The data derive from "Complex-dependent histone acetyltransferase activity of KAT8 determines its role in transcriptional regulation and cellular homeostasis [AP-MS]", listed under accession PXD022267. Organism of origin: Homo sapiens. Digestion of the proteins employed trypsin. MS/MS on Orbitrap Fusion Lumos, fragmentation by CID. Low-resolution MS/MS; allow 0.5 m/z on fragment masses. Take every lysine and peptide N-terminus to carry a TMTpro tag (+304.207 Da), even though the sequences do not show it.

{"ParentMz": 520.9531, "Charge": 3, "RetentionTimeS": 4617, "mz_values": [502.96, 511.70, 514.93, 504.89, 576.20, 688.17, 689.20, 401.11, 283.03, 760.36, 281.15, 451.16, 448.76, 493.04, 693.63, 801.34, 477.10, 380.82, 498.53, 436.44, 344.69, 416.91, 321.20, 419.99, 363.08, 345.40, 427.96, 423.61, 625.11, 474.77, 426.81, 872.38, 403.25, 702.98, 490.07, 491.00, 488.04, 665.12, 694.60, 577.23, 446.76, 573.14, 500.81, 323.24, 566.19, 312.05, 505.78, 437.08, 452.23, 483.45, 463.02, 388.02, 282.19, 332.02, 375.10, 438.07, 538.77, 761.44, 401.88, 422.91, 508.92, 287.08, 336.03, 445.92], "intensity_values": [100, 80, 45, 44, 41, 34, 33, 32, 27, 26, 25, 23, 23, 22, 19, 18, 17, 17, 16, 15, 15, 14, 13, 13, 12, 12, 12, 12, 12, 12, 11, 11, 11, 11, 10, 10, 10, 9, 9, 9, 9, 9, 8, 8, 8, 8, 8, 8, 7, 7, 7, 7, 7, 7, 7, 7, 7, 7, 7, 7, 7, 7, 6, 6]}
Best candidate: DGVLALDNFHR (99%)
Precursor error: -0.4 ppm
Source protein: Protein unc-13 homolog D (UNC13D, Q70J99)
Position in protein: 577-587
Taxon: Homo sapiens
Residues the ladder does not order: D1-G2, N8-F9, H10-R11
Peak assignments:
- y2, 312.05
- y4, 573.14
- y4++, 287.08
- y5, 688.17
- y5++, 344.69
- y6, 801.34
- y6++, 401.11
- y7, 872.38
- b2, 477.10
- b3, 576.20
- b5, 760.36
- b5++, 380.82
- precursor-H2O+++, 514.93
- b3 isotope, 577.23
- b5 isotope, 761.44